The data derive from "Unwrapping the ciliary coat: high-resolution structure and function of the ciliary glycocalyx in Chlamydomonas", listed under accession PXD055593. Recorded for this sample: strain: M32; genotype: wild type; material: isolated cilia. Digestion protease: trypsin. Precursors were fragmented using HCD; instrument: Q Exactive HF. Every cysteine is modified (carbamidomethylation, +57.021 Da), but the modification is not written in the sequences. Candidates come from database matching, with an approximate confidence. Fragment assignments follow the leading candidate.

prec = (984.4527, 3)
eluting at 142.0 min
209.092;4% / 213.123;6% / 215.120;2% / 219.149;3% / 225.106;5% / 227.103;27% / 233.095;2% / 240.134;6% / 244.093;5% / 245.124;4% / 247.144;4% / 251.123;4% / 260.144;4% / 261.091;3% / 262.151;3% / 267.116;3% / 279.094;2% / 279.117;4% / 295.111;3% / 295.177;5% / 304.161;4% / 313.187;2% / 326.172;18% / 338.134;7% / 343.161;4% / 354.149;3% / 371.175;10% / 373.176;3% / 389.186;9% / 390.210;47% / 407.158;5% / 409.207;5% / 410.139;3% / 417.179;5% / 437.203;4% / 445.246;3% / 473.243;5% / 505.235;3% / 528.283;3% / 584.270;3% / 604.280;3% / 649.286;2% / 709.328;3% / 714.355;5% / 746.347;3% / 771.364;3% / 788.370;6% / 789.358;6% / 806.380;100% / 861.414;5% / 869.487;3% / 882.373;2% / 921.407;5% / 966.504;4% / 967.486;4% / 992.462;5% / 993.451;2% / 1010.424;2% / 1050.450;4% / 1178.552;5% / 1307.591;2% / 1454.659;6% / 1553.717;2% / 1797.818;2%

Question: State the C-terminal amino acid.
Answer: Arginine, R.

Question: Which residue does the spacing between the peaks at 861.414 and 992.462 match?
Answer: The two peaks differ by 131.048; this matches methionine (M), residue mass 131.040.

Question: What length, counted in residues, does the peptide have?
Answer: Its length is 25 residues.

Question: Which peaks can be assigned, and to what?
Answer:
ion	m/z
y(2)+ +SR	262.151
y(4)+ +GA	390.210
y(5)+ +D	505.235
y(7)+ +GF	709.328
y(8)+ +P	806.380
y(9)+ +D	921.407
y(10)+ +E	1050.450
y(11)+ +K	1178.552
y(12)+ +E	1307.591
y(13)+ +F	1454.659
y(14)+ +V	1553.717
b(2)+ +KM	260.144
b(3)+ +E	389.186
b(6)+ +PEV	714.355
b(7)+ +F	861.414
b(8)+ +M	992.462
y(2)-NH3+	245.124
y(8)-H2O+	788.370
y(8)-NH3+	789.358
b(3)-H2O+	371.175
int EP-H2O	209.092
int VF-CO	219.149
int EP	227.103
int ME-CO	233.095
int DQ	244.093
int VF	247.144
int FM-CO	251.123
int ME	261.091
int MY-CO	267.116
int FM	279.117
int MY	295.111
int PEV	326.172
int DQV	343.161
int YDQ	407.158
int MYD	410.139
int DPGF	417.179
int PEVF	473.243
int PEVFM	604.280

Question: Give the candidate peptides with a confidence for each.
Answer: KMEPEVFMYDQVFEKEDPGFDGASR [almost certain]

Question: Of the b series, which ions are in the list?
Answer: b2, b3, b6, b7 and b8.

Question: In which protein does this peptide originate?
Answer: Uncharacterized protein (CHLRE_10g424250v5, A8ICC1), residues 151 to 175.

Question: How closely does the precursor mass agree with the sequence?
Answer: The deviation from the calculated m/z of 984.4457 is +7.1 ppm.